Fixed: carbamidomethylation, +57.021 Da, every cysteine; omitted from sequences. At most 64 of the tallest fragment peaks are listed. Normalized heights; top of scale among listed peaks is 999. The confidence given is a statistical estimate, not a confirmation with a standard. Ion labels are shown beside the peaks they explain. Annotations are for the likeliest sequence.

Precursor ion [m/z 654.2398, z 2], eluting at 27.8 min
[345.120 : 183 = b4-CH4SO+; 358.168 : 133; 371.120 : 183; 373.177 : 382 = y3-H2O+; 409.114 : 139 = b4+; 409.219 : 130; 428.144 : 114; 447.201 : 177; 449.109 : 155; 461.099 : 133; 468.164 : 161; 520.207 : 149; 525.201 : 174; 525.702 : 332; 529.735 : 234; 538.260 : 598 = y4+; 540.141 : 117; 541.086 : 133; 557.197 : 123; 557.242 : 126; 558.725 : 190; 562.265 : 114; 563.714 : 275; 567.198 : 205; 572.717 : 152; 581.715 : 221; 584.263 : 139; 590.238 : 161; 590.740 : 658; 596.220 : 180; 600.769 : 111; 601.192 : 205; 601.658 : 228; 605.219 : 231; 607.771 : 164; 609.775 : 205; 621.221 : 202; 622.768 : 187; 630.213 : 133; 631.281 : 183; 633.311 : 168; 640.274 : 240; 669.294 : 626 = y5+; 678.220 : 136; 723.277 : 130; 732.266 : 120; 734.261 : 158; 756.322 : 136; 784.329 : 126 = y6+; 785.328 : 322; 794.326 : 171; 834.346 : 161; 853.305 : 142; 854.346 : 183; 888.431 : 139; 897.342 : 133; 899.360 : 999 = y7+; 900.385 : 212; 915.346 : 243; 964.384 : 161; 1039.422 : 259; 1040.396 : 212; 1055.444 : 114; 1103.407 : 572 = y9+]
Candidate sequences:
1) GM[Oxidation]GM[Oxidation]DDMFTDR: 99%
Modified residues: oxidation on M2 and oxidation on M4
Chemical formula: C50H78N14O21S3
Monoisotopic mass: 1306.4628 Da
Error: +1.7 ppm
Bond coverage: 5 of 10
Order taken from the database: G1-M2, G3-M4, F8-R11

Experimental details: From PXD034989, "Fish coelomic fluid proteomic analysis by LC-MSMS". The enzyme used for digestion was trypsin. Instrument = timsTOF Pro.